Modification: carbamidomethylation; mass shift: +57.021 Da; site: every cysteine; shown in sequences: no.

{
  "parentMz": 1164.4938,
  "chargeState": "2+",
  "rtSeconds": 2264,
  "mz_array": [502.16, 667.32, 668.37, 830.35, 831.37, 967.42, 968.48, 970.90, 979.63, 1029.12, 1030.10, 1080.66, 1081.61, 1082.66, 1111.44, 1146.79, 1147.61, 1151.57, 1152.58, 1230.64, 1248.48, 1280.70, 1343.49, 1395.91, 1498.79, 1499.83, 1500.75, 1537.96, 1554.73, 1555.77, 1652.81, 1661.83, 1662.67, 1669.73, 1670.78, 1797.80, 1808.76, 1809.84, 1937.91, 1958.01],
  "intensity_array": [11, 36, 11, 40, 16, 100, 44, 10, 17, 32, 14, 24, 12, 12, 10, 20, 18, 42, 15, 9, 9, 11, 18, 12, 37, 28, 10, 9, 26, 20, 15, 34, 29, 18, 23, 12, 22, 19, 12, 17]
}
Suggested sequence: GTIVCQDCNEAIHYFEDEK - 0.99
PTMs: only the fixed ones
Molecular formula: C98H146N26O36S2
Calculated monoisotopic mass: 2326.9834 Da
Error: -4.5 ppm
Cleavages seen: 13 of 18
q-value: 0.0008
Protein: Uncharacterized protein YkzW (ykzW, C0H410)
Explained peaks: y7 at 967.42 | y7 iso1 at 968.48 | y9 at 1151.57 | y6 at 830.35 | b13 at 1498.79 | y5 at 667.32 | b14 at 1661.83 | y16++ at 1029.12 | b14 iso1 at 1662.67 | b13 iso1 at 1499.83 | y12 at 1554.73 | y8 at 1080.66 | y13 iso1 at 1670.78 | b15 at 1808.76 | y12 iso1 at 1555.77 | b15 iso1 at 1809.84 | b12-H2O at 1343.49 | y13 at 1669.73 | y15 at 1958.01 | y15++ at 979.63 | y6 iso1 at 831.37 | y9 iso1 at 1152.58 | y13-NH3 at 1652.81 | y8 iso1 at 1081.61 | y14 at 1797.80 | b16 at 1937.91 | y5 iso1 at 668.37 | y4-H2O at 502.16 | y10 at 1280.70 | b11-H2O at 1230.64 | b11 at 1248.48

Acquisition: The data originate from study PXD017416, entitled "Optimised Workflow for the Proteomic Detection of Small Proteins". The sample is from Bacillus subtilis subsp. subtilis str. 168. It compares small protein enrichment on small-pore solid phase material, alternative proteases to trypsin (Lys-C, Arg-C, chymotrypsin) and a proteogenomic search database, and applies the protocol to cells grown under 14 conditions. Proteins were cut into peptides with trypsin. Fragmentation technique: CID. Low-resolution MS/MS; allow 0.5 m/z on fragment masses.